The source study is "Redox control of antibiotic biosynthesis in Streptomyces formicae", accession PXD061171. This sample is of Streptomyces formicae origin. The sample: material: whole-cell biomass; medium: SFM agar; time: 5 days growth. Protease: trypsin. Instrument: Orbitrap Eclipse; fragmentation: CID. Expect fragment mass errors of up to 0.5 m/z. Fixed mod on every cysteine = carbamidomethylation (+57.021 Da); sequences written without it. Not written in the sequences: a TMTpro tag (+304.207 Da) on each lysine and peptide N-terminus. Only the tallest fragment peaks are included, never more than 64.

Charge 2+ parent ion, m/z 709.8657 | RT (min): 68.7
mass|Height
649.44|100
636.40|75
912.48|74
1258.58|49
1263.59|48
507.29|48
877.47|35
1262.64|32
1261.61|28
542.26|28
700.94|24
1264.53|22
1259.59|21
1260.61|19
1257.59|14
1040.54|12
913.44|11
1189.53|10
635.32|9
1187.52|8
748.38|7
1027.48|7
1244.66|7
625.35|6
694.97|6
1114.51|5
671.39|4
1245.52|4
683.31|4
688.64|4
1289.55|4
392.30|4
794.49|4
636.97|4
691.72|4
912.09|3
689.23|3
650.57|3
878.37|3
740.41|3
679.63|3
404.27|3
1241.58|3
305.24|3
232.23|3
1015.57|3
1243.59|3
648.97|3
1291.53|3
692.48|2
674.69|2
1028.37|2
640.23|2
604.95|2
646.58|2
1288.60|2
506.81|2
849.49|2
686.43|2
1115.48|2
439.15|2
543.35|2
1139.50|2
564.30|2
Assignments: 232.23: y2 +GR; 542.26: y4 +YF; 671.39: y5 +E; 912.48: y8 +GAL; 1027.48: y9 +D; 392.30: b1 +S; 507.29: b2 +D; 564.30: b3 +G; 635.32: b4 +A; 748.38: b5 +L; 877.47: b6 +E; 1040.54: b7 +Y; 1187.52: b8 +F; 1244.66: b9 +G; 700.94: parent-H2O²⁺; 543.35: y4 iso1; 878.37: b6 iso1; 913.44: y8 iso1; 1028.37: y9 iso1; 1245.52: b9 iso1
Putative IDs:
1. SDGALEYFGR	0.99
Modifications: only the fixed ones; Formula: C57[13C]7H96N14[15N]2O20; Precursor mass error: +0.4 ppm